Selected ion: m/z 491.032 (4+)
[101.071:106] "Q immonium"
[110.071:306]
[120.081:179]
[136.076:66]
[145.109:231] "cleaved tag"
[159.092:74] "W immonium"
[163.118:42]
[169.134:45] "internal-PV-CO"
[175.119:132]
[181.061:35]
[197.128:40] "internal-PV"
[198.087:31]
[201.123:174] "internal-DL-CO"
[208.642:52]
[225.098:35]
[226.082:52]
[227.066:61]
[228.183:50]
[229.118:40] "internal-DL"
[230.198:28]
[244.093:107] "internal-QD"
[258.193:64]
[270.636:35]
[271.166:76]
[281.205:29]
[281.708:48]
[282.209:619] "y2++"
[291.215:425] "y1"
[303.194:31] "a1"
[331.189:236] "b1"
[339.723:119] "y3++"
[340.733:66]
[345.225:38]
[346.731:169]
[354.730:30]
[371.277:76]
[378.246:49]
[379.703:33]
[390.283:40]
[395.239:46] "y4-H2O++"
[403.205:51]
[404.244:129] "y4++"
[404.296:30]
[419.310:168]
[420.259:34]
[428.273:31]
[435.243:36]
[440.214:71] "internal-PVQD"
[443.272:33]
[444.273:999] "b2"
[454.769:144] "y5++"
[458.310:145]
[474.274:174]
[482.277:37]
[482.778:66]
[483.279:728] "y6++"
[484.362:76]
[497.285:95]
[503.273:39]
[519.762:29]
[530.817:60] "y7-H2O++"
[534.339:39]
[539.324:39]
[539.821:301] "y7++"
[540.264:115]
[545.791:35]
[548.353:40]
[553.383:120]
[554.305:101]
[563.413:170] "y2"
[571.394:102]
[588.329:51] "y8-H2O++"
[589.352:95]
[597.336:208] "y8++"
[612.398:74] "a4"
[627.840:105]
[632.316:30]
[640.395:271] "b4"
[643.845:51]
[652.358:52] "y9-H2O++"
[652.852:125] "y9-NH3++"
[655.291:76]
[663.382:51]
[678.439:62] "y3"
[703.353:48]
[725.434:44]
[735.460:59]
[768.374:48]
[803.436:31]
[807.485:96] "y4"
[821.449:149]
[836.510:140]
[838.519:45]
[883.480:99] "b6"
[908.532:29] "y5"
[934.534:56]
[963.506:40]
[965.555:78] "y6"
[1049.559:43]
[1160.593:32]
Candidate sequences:
#1 [+144.1021]-WLPVQDLGTEDK[+144.1021]K[+144.1021] (confidence 99%)
Modifications: an iTRAQ 4-plex tag on the N-terminus, an iTRAQ 4-plex tag on K12 and an iTRAQ 4-plex tag on K13
Elemental formula: C81[13C]9H145N20[15N]3O25
Calculated monoisotopic mass: 1960.0995 Da
Share of listed intensity explained: 57%
Cleavages seen: 11 of 12
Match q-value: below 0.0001
Protein match: Signal peptidase complex subunit 1 (Spcs1, Q9D958)
Location: 136-148
Organism: Mus musculus
Order taken from the database: P3-V4

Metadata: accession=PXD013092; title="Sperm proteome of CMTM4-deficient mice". Sample source (organism): Mus musculus. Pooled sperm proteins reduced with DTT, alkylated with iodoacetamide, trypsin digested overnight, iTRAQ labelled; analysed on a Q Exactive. Recorded for this sample: material: sperm; itraq mix: Cmtm4 knockout and wild type. Protease for the digest: trypsin. MS/MS acquired on Q Exactive.